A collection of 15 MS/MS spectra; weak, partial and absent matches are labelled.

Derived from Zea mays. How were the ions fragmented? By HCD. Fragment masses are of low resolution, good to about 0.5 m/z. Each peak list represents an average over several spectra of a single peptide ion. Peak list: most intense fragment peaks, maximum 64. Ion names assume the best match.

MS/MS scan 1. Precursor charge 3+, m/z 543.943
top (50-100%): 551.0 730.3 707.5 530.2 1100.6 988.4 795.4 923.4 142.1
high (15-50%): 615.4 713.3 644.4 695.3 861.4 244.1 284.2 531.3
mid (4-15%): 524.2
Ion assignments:
y9++ or b10++: 551.0
y6: 730.3
y12++: 707.5
y4 or b5: 530.2
y9: 1100.6
Best hit: SEIAEIQESLM[+15.9949]HVK (very likely)
Share of listed intensity explained: 43%
Bonds covered: 3 of 13

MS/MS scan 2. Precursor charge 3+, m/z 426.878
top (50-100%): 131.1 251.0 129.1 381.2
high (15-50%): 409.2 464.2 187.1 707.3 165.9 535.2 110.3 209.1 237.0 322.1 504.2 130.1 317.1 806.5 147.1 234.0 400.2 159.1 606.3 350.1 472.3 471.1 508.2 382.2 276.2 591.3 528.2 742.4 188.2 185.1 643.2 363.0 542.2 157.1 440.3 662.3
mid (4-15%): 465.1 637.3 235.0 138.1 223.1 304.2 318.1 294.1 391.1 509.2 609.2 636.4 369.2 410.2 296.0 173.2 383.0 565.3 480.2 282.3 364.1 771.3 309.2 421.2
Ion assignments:
a2: 131.1
y1-H2O: 129.1
y3: 381.2
b4: 409.2
imm(H): 110.3
y9++: 504.2
y1: 147.1
b2: 159.1
b5: 508.2
y2-H2O: 276.2
y4: 528.2
y2: 294.1
b4-H2O: 391.1
b6: 609.2
b4 13C: 410.2
y7: 771.3
p-H2O+++: 421.2
Best hit: SAIHVTAAM[+15.9949]SM[+15.9949]K (near certain)
Share of listed intensity explained: 34%
Bonds covered: 9 of 11

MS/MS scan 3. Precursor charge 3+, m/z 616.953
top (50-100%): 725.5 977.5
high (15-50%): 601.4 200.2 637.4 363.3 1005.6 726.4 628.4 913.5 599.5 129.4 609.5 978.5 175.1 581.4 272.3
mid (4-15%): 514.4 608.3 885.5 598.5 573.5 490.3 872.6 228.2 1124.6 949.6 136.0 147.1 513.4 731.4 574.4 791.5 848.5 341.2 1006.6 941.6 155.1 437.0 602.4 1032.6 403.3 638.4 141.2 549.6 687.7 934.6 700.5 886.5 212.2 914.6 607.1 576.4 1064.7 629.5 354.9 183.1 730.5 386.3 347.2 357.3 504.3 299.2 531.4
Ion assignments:
y6: 725.5
b9: 977.5
b5: 637.4
y6++: 363.3
y6 13C: 726.4
y5: 628.4
b9 13C: 978.5
y1: 175.1
y2: 272.3
y4: 514.4
b4: 490.3
y7: 872.6
b10: 1124.6
b7: 791.5
b8: 848.5
y7++: 437.0
b5 13C: 638.4
y11++: 607.1
y5 13C: 629.5
y3: 386.3
Best hit: RGEM[+15.9949]FPGGEFPNQNPR (near certain)
Share of listed intensity explained: 44%
Bonds covered: 11 of 15

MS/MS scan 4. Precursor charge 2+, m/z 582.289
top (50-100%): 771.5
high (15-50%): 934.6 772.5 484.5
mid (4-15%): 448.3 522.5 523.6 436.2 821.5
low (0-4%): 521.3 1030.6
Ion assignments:
y7: 771.5
y8: 934.6
y7 13C: 772.5
b7: 821.5
Best hit: TQYPGHHPAR (very likely)
Share of listed intensity explained: 73%
Bonds covered: 3 of 9

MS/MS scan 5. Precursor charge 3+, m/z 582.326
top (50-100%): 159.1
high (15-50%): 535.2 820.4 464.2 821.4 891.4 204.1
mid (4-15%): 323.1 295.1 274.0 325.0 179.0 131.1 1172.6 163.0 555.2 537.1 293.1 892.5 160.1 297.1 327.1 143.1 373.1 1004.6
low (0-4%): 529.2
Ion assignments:
imm(W): 159.1
y5: 535.2
y7: 820.4
y4: 464.2
y7 13C: 821.4
y8: 891.4
y2: 204.1
y11: 1172.6
b6-H2O: 555.2
y8 13C: 892.5
b4: 373.1
y9: 1004.6
y10-H2O++: 529.2
Best hit: SVADSLPALAWVAFLGK (near certain)
Share of listed intensity explained: 65%
Bonds covered: 8 of 16

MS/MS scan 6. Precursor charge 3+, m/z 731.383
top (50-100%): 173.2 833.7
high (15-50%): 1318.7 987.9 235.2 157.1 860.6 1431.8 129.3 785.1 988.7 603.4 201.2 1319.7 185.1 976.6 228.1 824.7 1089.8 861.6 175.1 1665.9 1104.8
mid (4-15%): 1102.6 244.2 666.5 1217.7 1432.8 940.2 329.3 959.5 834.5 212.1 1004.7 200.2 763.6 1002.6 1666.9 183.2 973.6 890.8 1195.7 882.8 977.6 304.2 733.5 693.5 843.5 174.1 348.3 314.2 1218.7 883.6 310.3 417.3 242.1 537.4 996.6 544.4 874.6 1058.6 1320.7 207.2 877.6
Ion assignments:
a2: 173.2
y13++: 833.7
y10: 1318.7
y16-H2O++ or y16-NH3++: 987.9
y1-H2O: 157.1
y6: 860.6
y11: 1431.8
y12++: 785.1
y4: 603.4
b2: 201.2
y10 13C: 1319.7
y13-H2O++: 824.7
y6 13C: 861.6
y1: 175.1
y13: 1665.9
y8: 1102.6
y9: 1217.7
y11 13C: 1432.8
b3: 329.3
y13 13C: 1666.9
b2-H2O: 183.2
y7: 973.6
y14++: 882.8
y2: 304.2
a7: 733.5
y6-NH3: 843.5
y9 13C: 1218.7
y3: 417.3
y16++: 996.6
b8: 874.6
Best hit: TVQVVPHITDEIQEWIER (near certain)
Share of listed intensity explained: 59%
Bonds covered: 15 of 17

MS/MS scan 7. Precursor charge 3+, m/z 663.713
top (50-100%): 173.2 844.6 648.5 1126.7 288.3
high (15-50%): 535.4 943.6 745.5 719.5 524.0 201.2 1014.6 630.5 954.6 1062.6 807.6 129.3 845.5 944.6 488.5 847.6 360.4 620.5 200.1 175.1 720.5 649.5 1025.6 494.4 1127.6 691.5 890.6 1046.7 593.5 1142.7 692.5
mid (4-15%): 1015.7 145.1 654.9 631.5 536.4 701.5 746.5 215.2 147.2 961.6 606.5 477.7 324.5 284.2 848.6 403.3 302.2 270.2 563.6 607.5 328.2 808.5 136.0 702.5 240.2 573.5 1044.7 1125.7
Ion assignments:
y7: 844.6
b6: 648.5
y2: 288.3
b5: 535.4
y8: 943.6
y6: 745.5
b7: 719.5
b10++: 524.0
y9: 1014.6
y5: 630.5
a1: 129.3
y7 13C: 845.5
y8 13C: 944.6
b9++: 488.5
b8: 847.6
b7++: 360.4
a6: 620.5
y1: 175.1
b7 13C: 720.5
b6 13C: 649.5
a7: 691.5
b10: 1046.7
y10: 1142.7
y9 13C: 1015.7
b5 13C: 536.4
b7-H2O: 701.5
y6 13C: 746.5
b8 13C: 848.6
y3: 403.3
b2 or y2-H2O: 270.2
b11++: 573.5
y10-NH3: 1125.7
Best hit: RLPPAIAQQAVVDQVDLR (near certain)
Share of listed intensity explained: 58%
Bonds covered: 12 of 17

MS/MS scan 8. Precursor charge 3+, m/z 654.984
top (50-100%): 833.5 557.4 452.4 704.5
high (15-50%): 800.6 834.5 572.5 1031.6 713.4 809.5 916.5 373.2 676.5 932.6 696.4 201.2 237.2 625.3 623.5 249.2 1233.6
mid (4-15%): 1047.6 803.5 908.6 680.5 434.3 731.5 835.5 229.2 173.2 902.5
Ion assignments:
b7: 833.5
b5: 557.4
y4: 452.4
b7 13C: 834.5
y9: 1031.6
y6-NH3: 713.4
y8: 916.5
b3: 373.2
a6: 676.5
b8: 932.6
b11: 1233.6
b9: 1047.6
y4-H2O: 434.3
Best hit: RTDIAFEVDGEMFPAHK (near certain)
Share of listed intensity explained: 57%
Bonds covered: 7 of 16

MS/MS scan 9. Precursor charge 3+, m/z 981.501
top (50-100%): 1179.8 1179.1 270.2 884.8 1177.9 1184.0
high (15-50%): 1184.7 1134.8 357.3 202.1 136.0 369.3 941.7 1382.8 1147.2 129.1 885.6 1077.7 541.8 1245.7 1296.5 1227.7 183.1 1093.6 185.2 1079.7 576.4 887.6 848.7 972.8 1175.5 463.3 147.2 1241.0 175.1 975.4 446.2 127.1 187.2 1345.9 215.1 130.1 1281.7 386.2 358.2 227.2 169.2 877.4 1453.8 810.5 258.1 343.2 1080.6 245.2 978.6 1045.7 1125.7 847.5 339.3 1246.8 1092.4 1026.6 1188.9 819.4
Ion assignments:
y21++: 1184.0
y20++: 1134.8
y3: 357.3
b2: 202.1
imm(Y): 136.0
y12: 1382.8
y1-H2O: 129.1
y19++: 1077.7
y11: 1245.7
b5: 576.4
y15++: 848.7
b4: 463.3
y1: 147.2
y22++: 1241.0
b3++: 175.1
b4-NH3: 446.2
y13: 1453.8
y7: 810.5
y20-H2O++: 1125.7
y3-H2O: 339.3
y11 13C: 1246.8
Best hit: SNFNIVNDDEVELAHSGQYLLNLPIK (near certain)
Share of listed intensity explained: 33%
Bonds covered: 13 of 25

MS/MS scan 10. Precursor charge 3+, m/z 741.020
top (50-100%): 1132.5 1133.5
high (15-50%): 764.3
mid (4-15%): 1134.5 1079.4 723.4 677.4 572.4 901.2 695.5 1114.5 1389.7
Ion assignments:
y11: 1132.5
y11 13C: 1133.5
y7: 764.3
y6: 677.4
y5-H2O: 572.4
b9-H2O or b19-NH3++: 901.2
y14++: 695.5
y11-H2O: 1114.5
y14: 1389.7
Best hit: TEDSQAAESAVPSLASSEGEKK (toss-up)

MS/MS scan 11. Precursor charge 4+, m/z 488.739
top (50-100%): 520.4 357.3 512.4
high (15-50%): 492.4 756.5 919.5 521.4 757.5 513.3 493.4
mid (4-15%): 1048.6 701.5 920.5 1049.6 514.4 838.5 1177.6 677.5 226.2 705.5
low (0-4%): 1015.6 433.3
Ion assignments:
b4: 520.4
b3: 357.3
y4: 512.4
a4: 492.4
y6: 756.5
y7: 919.5
b4 13C: 521.4
y4 13C: 513.3
y8: 1048.6
y7 13C: 920.5
y8 13C: 1049.6
y9: 1177.6
b2-H2O: 226.2
b9-H2O: 1015.6
Best hit: RSIYPSAEEYMIHAER (very likely)
Share of listed intensity explained: 86%
Bonds covered: 7 of 15

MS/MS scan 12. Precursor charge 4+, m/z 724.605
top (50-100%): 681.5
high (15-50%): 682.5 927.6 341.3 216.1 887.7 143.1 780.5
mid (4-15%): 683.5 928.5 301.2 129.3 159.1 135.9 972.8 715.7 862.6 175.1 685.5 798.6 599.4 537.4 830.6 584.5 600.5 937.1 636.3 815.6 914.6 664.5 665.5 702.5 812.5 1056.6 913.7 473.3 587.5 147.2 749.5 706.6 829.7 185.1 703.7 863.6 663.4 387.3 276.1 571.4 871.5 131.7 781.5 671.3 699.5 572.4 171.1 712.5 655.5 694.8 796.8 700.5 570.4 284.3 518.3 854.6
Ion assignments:
y6: 681.5
y6 13C: 682.5
y8: 927.6
y6++: 341.3
b3: 216.1
y7: 780.5
y8 13C: 928.5
a4: 301.2
b2: 159.1
y1: 175.1
y5: 584.5
y26+++: 937.1
y6-H2O: 663.4
b6: 571.4
y12++: 671.3
Best hit: SAGIELDLNRADEVADNGQFVPNASHR (near certain)
Share of listed intensity explained: 41%
Bonds covered: 10 of 26

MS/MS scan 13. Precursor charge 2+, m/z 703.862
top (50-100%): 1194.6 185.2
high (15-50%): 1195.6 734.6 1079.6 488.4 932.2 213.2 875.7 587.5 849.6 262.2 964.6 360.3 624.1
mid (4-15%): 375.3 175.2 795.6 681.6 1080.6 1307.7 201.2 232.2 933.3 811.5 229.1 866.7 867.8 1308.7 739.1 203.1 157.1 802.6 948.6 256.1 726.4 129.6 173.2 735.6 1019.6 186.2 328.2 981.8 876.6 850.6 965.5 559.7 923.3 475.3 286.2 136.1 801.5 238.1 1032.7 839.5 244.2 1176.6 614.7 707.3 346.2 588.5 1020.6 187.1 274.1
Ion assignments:
y10: 1194.6
a2: 185.2
y10 13C: 1195.6
y6: 734.6
y9: 1079.6
y4: 488.4
b2: 213.2
y5: 587.5
y7: 849.6
y2: 262.2
y8: 964.6
y3: 375.3
y1: 175.2
y9 13C: 1080.6
y11: 1307.7
y11 13C: 1308.7
y1-H2O: 157.1
y6 13C: 735.6
b3: 328.2
y7 13C: 850.6
y8 13C: 965.5
b9: 1032.7
y2-H2O: 244.2
y10-H2O: 1176.6
y5 13C: 588.5
Best hit: VLDDDDFVLISR (near certain)
Share of listed intensity explained: 60%
Bonds covered: 11 of 11

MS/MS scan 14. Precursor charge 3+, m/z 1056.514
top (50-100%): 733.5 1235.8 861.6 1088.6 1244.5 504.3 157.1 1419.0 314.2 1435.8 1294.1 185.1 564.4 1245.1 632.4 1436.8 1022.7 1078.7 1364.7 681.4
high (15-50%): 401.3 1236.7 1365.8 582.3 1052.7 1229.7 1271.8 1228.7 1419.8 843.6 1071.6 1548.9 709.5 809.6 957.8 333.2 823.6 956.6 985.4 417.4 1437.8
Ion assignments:
y7: 733.5
y11: 1235.8
y8: 861.6
y10: 1088.6
y23++: 1244.5
y5: 504.3
a2: 157.1
y26++: 1419.0
b3-H2O: 314.2
y13: 1435.8
y24++: 1294.1
b2: 185.1
y6: 632.4
y13 13C: 1436.8
y18++: 1022.7
y12: 1364.7
b6: 681.4
y11 13C: 1236.7
y12 13C: 1365.8
b5: 582.3
y10-NH3: 1071.6
y14: 1548.9
b18-H2O++: 957.8
y15-H2O++: 823.6
y9-H2O: 956.6
Best hit: SPFSYVSGSVLHQDDIAEFNLQTQAQSAK (near certain)
Share of listed intensity explained: 71%
Bonds covered: 14 of 28

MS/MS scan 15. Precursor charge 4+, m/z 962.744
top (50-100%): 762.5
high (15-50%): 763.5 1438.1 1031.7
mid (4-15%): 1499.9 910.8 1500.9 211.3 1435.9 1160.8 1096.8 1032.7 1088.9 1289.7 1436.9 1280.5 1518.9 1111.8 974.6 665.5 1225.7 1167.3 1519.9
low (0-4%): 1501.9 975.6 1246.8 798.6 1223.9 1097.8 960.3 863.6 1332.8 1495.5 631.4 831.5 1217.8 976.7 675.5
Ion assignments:
y6: 762.5
y6 13C: 763.5
b26++: 1438.1
y9: 1031.7
y13: 1499.9
b17++: 910.8
y10: 1160.8
y9 13C: 1032.7
y11: 1289.7
b23++: 1280.5
b14: 1518.9
y8: 974.6
y5: 665.5
b14 13C: 1519.9
y8 13C: 975.6
b22++: 1223.9
b12: 1332.8
a11: 1217.8
Best hit: RIPGLHQDTNISSVSITDVWEPIEEGLVPLEM[+15.9949]TR (very likely)
Share of listed intensity explained: 73%
Bonds covered: 11 of 33